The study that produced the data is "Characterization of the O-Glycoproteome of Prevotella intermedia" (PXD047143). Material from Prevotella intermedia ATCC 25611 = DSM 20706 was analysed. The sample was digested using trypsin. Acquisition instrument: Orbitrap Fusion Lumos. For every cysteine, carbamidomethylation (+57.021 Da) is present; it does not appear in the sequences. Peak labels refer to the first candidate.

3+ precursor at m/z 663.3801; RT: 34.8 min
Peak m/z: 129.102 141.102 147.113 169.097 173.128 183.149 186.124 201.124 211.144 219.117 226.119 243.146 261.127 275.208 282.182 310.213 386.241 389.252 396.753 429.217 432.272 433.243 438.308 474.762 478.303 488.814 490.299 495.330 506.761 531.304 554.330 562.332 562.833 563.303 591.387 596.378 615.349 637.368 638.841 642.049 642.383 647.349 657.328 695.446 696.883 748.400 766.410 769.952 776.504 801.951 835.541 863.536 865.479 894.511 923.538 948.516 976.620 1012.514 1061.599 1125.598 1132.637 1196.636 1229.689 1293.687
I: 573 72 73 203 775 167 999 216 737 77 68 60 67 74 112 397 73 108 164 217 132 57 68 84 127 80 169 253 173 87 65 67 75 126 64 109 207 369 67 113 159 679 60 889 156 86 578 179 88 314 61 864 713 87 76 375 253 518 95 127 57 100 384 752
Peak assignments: y(1) +K 147.113 | y(2) +K 275.208 | y(3) +N 389.252 | y(4) +T 490.299 | y(5) +F 637.368 | y(6) +E 766.410 | y(7) +V 865.479 | y(7)^2 433.243 | y(8) +M[Oxidation] 1012.514 | y(8)^2 506.761 | y(9) +I 1125.598 | y(9)^2 563.303 | y(10) +A 1196.636 | y(11) +P 1293.687 | y(11)^2 647.349 | y(12)^2 +V 696.883 | y(14)^2 +PL 801.951 | y(16)^2 +GK 894.511 | b(2) +SI 201.124 | b(4) +GK 386.241 | b(6) +PL 596.378 | b(7) +V 695.446 | b(8)^2 +P 396.753 | b(9) +A 863.536 | b(9)^2 432.272 | b(10) +I 976.620 | b(10)^2 488.814 | b(11)^2 +M[Oxidation] 562.332 | y(1)-H2O 129.102 | y(6)-H2O 748.400 | y(8)-CH4SO 948.516 | y(8)-CH4SO^2 474.762 | y(9)-CH4SO 1061.599 | y(9)-CH4SO^2 531.304 | y(10)-CH4SO 1132.637 | y(11)-CH4SO 1229.689 | y(11)-CH4SO^2 615.349 | y(11)-NH3^2 638.841 | y(14)-CH4SO^2 769.952 | a(2) 173.128 | a(9) 835.541 | precursor-CH4SO^3 642.049 | internal-PA-CO 141.102 | internal-PA 169.097 | internal-PL-CO 183.149 | internal-GK 186.124 | internal-PL 211.144 | internal-NK 243.146 | internal-IM[Oxidation] 261.127 | internal-PAI 282.182 | internal-PLV 310.213 | internal-PAIM[Oxidation] 429.217 | internal-KPLV 438.308 | internal-PLVPA 478.303 | internal-PLVPAI 591.387 | internal-PAIM[Oxidation]VE 657.328 | b(11)^2 isotope 562.833 | precursor-CH4SO^3 isotope 642.383
Plausible peptides:
  SIGKPLVPAIM[Oxidation]VEFTNKK (secure, 99%)
PTMs: oxidation on M11 | Elemental formula: C91H154N22O25S | Calculated monoisotopic mass: 1987.1176 Da | Precursor error: +0.4 ppm | Share of listed intensity explained: 96% | Precursor neutral mass: 1987.118 Da